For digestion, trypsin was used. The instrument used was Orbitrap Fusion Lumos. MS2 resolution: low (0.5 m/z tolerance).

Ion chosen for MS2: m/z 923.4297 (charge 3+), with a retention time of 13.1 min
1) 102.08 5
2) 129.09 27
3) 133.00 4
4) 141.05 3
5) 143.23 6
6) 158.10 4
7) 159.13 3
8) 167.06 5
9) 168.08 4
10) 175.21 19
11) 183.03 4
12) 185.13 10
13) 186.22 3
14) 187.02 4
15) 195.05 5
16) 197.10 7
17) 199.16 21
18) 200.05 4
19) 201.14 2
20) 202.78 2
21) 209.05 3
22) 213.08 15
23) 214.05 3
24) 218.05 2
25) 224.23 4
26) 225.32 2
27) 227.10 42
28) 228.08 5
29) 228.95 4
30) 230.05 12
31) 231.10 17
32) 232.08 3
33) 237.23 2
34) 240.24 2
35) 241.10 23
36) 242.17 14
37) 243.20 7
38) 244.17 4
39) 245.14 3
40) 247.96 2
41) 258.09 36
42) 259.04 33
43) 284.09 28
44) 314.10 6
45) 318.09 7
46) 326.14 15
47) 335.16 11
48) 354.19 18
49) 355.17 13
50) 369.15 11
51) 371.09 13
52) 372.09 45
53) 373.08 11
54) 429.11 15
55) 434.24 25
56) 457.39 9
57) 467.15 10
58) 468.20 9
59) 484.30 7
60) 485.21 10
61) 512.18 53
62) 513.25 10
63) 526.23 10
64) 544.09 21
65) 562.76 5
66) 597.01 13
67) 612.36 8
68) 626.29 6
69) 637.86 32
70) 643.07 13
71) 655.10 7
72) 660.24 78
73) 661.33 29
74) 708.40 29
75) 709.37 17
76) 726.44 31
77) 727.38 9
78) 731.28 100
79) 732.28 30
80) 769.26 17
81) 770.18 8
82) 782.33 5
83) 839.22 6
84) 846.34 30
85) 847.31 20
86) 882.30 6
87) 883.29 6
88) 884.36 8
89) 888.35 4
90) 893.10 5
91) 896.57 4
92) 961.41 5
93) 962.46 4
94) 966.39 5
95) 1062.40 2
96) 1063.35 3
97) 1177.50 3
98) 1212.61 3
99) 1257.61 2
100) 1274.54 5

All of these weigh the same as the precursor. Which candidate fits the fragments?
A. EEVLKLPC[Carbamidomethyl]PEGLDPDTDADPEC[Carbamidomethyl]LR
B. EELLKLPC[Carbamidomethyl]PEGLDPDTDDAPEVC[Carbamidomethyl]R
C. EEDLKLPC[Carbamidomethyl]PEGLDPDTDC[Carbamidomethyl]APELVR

EELLKLPC[Carbamidomethyl]PEGLDPDTDDAPEVC[Carbamidomethyl]R, choice B.

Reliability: 99%
Ions assigned: 102.08 [a(1)], 158.10 [y(1)-NH3], 175.21 [y(1)], 231.10 [a(2)], 241.10 [b(2)-H2O], 318.09 [y(2)-NH3], 335.16 [y(2)], 354.19 [b(3)-H2O], 372.09 [b(3)], 373.08 [b(3) isotope], 434.24 [y(3)], 467.15 [b(4)-H2O], 485.21 [b(4)], 637.86 [y(11)^2], 660.24 [y(5)], 661.33 [y(5) isotope], 708.40 [b(6)-H2O], 726.44 [b(6)], 727.38 [b(6) isotope], 731.28 [y(6)], 732.28 [y(6) isotope], 846.34 [y(7)], 847.31 [y(7) isotope], 884.36 [y(16)-H2O^2], 961.41 [y(8)], 962.46 [y(8) isotope], 1062.40 [y(9)], 1177.50 [y(10)], 1274.54 [y(11)]